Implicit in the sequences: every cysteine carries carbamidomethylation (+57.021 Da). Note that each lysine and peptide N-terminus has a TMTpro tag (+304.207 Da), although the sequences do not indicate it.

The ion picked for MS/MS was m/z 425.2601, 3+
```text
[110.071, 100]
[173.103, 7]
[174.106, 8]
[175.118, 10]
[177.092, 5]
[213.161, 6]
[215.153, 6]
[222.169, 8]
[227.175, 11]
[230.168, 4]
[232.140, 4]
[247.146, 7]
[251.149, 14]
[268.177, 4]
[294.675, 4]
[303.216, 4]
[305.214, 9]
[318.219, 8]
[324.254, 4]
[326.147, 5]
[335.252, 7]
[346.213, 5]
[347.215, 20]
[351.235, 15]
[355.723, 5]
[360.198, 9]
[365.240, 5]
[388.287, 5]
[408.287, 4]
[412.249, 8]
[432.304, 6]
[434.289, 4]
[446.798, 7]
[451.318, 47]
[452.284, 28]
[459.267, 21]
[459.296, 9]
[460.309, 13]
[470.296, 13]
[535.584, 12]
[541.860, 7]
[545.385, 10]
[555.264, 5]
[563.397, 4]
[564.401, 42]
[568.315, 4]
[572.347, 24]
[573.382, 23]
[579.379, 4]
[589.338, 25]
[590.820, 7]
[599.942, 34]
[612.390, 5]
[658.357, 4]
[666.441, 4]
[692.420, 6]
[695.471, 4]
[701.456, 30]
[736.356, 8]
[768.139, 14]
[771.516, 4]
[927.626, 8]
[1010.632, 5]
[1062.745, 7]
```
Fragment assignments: 175.118: y1 | 360.198: y3 | 459.267: y4 | 572.347: y5 | 452.284: b1 | 589.338: b2 | 110.071: imm(H) | 305.214: whole tag
Leading candidate: FHILVANR [very high]
Mods: only the fixed ones
Calculated monoisotopic mass: 1272.7627 Da
Error: -3.3 ppm
Intensity explained: 30%
Backbone bonds with an ion: 6 of 7
Measured neutral mass: 1272.758 Da
Residues whose order the peaks leave open: A6-N7

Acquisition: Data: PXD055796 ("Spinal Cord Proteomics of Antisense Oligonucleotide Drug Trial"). The biological material was derived from Homo sapiens. Sample details: run type: fraction series; material: spinal cord tissue; extract: high-pH reversed-phase peptide fraction; fraction: 43. The protease used was trypsin. MS2 spectra: HCD, acquired on Orbitrap Astral.